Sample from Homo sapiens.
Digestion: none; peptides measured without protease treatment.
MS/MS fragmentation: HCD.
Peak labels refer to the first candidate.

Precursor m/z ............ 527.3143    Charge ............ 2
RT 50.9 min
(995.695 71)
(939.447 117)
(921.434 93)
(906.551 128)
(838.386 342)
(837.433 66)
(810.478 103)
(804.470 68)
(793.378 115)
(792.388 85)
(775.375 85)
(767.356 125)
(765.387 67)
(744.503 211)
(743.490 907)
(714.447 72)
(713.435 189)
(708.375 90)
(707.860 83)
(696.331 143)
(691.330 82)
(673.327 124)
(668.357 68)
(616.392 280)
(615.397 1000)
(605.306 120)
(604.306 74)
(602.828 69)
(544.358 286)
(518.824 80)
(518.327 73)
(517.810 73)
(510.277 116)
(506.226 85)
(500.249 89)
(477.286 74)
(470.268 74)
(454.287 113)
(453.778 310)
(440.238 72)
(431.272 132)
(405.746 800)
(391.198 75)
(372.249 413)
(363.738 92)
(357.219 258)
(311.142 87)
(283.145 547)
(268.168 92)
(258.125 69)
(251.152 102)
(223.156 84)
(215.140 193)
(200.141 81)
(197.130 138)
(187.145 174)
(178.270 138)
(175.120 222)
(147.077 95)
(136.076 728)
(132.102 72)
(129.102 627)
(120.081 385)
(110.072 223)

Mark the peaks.
175.120 y1, 431.272 y3, 544.358 y4, 615.397 y5, 743.490 y6, 372.249 y6^2+, 906.551 y7, 453.778 y7^2+, 311.142 b2, 510.277 b4, 363.738 y6-NH3^2+, 283.145 a2, 200.141 KA internal, 120.081 imm(F), 136.076 imm(Y)

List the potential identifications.
FYKAIQKR 0.99

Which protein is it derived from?
Lanosterol 14-alpha demethylase (CYP51A1, Q16850), residues 270 to 277.

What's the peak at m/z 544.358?
m/z 544.358 is assigned as y4, that is, the last 4 residues (IQKR), charge 1+.

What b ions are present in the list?
b2 and b4.

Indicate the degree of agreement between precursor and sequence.
Error +0.9 ppm vs. calculated m/z 527.3138.